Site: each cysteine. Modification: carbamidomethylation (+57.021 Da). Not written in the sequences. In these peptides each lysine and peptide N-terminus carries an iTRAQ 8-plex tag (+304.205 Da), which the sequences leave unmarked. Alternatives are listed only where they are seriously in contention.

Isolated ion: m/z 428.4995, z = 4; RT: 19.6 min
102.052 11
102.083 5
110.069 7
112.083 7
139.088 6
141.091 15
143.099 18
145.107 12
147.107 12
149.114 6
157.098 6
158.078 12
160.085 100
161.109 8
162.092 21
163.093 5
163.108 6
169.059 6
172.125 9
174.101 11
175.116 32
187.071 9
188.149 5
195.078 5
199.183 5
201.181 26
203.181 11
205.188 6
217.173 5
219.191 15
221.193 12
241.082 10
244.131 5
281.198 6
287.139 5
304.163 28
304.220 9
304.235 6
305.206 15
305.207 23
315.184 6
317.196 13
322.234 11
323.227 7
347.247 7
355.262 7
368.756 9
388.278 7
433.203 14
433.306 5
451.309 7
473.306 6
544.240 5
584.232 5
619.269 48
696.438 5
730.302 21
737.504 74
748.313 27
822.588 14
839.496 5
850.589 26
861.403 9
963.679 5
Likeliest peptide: KLLEGEEER (confidence 99%)
Modifications: only the fixed ones; Elemental formula: C60[13C]14H127N19[15N]2O24; Theoretical neutral mass: 1709.9773 Da; Share of listed intensity explained: 36%; Residues the ladder does not order: G5-E6
Peaks accounted for: y1+ = 175.116 | y2-NH3+ = 287.139 | y2+ = 304.163 | y3+ = 433.203 | y4-H2O+ = 544.240 | y5+ = 619.269 | y6-H2O+ = 730.302 | b1+ = 737.504 | y6+ = 748.313 | a2+ = 822.588 | b2+ = 850.589 | y7+ = 861.403 | b3+ = 963.679

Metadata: The sample was prepared from Mus musculus. Experimental condition: material: cultured fibroblast cells; time: 24 h treatment; medium: DMEM with 10% fetal bovine serum; mixed in run: normal NIH-3T3 and Ras-transformed NIH-3T3 cells treated with vehicle (DMSO), geldanamycin, PU-H71 or pochoxime A. Proteolysis was carried out with trypsin. Instrument = TripleTOF 5600.